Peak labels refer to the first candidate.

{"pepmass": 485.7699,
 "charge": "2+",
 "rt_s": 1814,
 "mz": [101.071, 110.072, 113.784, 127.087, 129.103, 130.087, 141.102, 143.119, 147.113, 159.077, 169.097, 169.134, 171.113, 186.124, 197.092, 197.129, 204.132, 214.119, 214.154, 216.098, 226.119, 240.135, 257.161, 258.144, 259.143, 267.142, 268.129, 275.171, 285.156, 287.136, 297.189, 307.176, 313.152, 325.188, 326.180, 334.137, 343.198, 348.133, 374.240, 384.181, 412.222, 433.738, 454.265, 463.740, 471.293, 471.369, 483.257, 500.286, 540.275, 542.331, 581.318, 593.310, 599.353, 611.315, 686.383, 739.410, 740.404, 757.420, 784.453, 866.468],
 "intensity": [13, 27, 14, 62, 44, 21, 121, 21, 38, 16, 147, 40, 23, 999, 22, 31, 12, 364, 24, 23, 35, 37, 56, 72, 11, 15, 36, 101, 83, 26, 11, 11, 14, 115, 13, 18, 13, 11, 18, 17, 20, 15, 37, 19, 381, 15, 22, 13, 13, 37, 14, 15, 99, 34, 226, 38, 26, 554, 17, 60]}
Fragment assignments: 147.113 y1 | 275.171 y2 | 374.240 y3 | 471.293 y4 | 542.331 y5 | 599.353 y6 | 686.383 y7 | 757.420 y8 | 214.119 b2 | 285.156 b3 | 129.103 y1-H2O | 130.087 y1-NH3 | 258.144 y2-NH3 | 454.265 y4-NH3 | 739.410 y8-H2O | 197.092 b2-NH3 | 267.142 b3-H2O | 268.129 b3-NH3 | 186.124 a2 | 257.161 a3 | 141.102 int(AP-CO) | 143.119 int(VA-CO) | 159.077 int(AS) | 169.097 int(AP) | 169.134 int(PV-CO) | 171.113 int(VA) | 197.129 int(PV) | 216.098 int(ASG) | 226.119 int(GAP) | 287.136 int(ASGA) | 313.152 int(SGAP) | 325.188 int(PVQ) | 101.071 Imm-Q
Match: NVASGAPVQK
Confidence: very strong, 99%
Mods: none
Molecular formula: C41H71N13O14
Theoretical neutral mass: 969.5243 Da
Error: +0.9 ppm
Precursor neutral mass: 969.525 Da
Order not fixed by the main ion series: N1-V2

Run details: The protein sample was treated with trypsin for digestion. MS2 fragmentation method: HCD.